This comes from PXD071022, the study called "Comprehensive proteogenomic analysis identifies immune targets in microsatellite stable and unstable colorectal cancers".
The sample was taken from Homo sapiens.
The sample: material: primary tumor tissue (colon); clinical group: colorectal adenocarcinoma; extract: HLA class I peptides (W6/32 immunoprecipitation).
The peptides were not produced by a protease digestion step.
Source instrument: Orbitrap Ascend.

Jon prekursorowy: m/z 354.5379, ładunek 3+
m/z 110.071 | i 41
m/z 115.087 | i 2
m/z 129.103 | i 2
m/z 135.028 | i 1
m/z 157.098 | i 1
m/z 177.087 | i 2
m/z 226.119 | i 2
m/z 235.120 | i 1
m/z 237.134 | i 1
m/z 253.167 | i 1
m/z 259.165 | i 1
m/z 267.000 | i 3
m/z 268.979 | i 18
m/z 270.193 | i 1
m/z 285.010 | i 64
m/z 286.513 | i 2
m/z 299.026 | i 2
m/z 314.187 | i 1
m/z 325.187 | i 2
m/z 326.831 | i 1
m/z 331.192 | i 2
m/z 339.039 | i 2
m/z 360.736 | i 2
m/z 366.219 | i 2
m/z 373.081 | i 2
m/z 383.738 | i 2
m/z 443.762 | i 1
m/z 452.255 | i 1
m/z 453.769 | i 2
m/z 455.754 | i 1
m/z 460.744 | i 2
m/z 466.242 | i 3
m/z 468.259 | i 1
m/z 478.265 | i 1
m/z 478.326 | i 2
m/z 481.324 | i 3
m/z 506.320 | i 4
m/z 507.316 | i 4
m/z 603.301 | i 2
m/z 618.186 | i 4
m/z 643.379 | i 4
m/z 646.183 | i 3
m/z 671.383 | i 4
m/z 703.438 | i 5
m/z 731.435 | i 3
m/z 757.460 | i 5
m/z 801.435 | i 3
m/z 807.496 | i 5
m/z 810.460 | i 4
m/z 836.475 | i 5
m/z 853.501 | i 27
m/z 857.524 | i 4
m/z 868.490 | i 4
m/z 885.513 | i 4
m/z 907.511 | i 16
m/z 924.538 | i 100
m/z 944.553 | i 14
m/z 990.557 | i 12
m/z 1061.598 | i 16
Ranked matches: {"HPRLRPQSA": "99%"}
Mods: none | Molecular formula: C45H76N18O12 | Calculated mass: 1060.5890 Da | Precursor mass error: +2.7 ppm | Cleavages seen: 5 of 8 | Protein match: Lipid droplet-regulating VLDL assembly factor AUP1 (AUP1, Q9Y679) | Species: Homo sapiens | Measured neutral mass: 1060.592 Da | Residues whose order the peaks leave open: L4-P6, S8-A9
What each peak is:
* 110.071 = H immonium
* 177.087 = y2+
* 226.119 = PQ internal
* 235.120 = b2+
* 270.193 = RL internal
* 453.769 = y8-H2O++
* 478.265 = b8-NH3++
* 643.379 = b5-NH3+
* 671.383 = y6+
* 757.460 = b6+
* 810.460 = y7-NH3+
* 857.524 = a7+
* 868.490 = b7-NH3+
* 885.513 = b7+
* 907.511 = y8-NH3+
* 924.538 = y8+
* 1061.598 = precursor+